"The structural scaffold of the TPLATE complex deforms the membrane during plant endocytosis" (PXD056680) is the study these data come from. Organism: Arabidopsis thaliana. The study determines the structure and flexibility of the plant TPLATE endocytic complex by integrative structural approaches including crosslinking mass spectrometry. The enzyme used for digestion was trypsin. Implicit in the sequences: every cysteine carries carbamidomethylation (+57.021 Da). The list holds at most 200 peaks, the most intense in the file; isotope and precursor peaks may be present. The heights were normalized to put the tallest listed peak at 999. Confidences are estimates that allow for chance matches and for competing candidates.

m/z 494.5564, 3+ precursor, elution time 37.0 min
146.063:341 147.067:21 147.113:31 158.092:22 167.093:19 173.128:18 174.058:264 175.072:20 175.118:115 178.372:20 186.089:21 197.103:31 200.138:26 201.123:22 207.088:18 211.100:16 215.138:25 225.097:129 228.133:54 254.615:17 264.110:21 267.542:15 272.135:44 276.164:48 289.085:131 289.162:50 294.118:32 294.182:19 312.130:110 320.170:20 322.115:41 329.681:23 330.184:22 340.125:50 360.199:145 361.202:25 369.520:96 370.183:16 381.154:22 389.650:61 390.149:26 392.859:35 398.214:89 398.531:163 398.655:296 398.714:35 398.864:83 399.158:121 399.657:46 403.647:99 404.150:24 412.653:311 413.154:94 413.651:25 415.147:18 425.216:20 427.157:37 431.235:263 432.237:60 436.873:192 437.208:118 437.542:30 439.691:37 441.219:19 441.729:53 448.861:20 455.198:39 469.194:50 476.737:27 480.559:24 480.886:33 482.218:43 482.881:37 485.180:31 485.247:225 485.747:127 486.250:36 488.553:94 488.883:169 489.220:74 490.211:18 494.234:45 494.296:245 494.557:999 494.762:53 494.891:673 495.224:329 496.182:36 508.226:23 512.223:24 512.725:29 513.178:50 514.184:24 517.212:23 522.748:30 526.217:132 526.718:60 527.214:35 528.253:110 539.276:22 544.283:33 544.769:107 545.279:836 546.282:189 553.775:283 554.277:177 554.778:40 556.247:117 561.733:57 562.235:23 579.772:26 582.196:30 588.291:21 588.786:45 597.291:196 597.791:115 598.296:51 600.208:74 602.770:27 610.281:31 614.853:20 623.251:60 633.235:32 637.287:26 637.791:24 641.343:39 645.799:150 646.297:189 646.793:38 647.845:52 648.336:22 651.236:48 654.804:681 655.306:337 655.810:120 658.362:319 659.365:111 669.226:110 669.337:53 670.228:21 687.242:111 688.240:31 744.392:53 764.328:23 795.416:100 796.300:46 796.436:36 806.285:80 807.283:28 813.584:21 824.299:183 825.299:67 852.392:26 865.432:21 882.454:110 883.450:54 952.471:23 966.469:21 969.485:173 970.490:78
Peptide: [+42.0106]-MDSHSSHLNAANR - 99%
Theoretical neutral mass: 1480.6477 Da
Intensity explained: 82%
Bonds covered: 12 of 12
Precursor neutral mass: 1480.647 Da
Order not fixed by the main ion series: none
Identified fragments:
a1+: 146.06
a1+ isotope: 147.07
y1-NH3+: 158.09
b1+: 174.06
int SS: 175.07
y1+: 175.12
int NA: 186.09
int SH-CO: 197.10
int LN-CO: 200.14
int SH-H2O: 207.09
int SH: 225.10
int LN: 228.13
y2-NH3+: 272.14
b2+: 289.09
y2+: 289.16
int SHS-H2O: 294.12
int SHS: 312.13
int DSH-H2O: 322.12
y6++: 329.68
int DSH: 340.13
y3+: 360.20
y3+ isotope: 361.20
y10+++: 369.52
y7++: 398.21
y11+++: 398.53
y7++ isotope: 398.71
y11+++ isotope: 398.86
b7-H2O++: 403.65
b7-H2O++ isotope: 404.15
b7++: 412.65
b7++ isotope: 413.15
int SSHL: 425.22
int DSHS: 427.16
y4+: 431.24
y4+ isotope: 432.24
y12+++: 436.87
y12+++ isotope: 437.21
y12+++ 2nd isotope: 437.54
y8++: 441.73
b8++: 469.19
y9-NH3++: 476.74
a4+: 485.18
y9++: 485.25
y9++ isotope: 485.75
y9++ 2nd isotope: 486.25
prec-H2O+++: 488.55
prec-NH3+++: 488.88
prec-NH3+++ isotope: 489.22
prec+++: 494.56
prec+++ isotope: 494.89
prec+++ 2nd isotope: 495.22
b4+: 513.18
b4+ isotope: 514.18
b9-H2O++: 517.21
b9++: 526.22
b9++ isotope: 526.72
b9++ 2nd isotope: 527.21
y5-NH3+: 528.25
y10-H2O++: 544.77
y5+: 545.28
y5+ isotope: 546.28
y10++: 553.78
y10++ isotope: 554.28
y10++ 2nd isotope: 554.78
b10++: 561.73
b10++ isotope: 562.24
b5-H2O+: 582.20
y11-H2O++: 588.29
y11++: 597.29
y11++ isotope: 597.79
y11++ 2nd isotope: 598.30
b5+: 600.21
y12-H2O++: 645.80
y12-NH3++: 646.30
y12-NH3++ isotope: 646.79
y12++: 654.80
y12++ isotope: 655.31
y12++ 2nd isotope: 655.81
y6+: 658.36
y6+ isotope: 659.37
b6-H2O+: 669.23
b6-H2O+ isotope: 670.23
b6+: 687.24
b6+ isotope: 688.24
y7+: 795.42
a7+: 796.30
b7-H2O+: 806.29
b7-H2O+ isotope: 807.28
b7+: 824.30
b7+ isotope: 825.30
y8-NH3+: 865.43
y8+: 882.45
y8+ isotope: 883.45
y9+: 969.49
y9+ isotope: 970.49